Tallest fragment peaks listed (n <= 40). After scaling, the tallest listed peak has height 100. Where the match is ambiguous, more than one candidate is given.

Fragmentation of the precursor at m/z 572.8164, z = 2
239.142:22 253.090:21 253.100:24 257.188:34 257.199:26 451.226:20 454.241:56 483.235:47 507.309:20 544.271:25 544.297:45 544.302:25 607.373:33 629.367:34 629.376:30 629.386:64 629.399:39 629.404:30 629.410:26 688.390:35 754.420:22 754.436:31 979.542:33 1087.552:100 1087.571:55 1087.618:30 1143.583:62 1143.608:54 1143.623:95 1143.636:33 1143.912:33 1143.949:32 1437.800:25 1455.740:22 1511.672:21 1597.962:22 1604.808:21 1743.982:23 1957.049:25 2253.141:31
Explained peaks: b5 (607.373), b6 +F (754.420), b8 +PQ (979.542)
Best match: KIIHDFPQF (high)
Monoisotopic mass: 1143.6077 Da
Error: +9.2 ppm
Bonds covered: 3 of 8
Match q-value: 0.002
Source protein: Replication protein A 14 kDa subunit (RPA3, P35244)

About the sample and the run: Derived from Homo sapiens. Peptides analyzed as is, no protease digest. Mass spectrometer: TripleTOF 5600.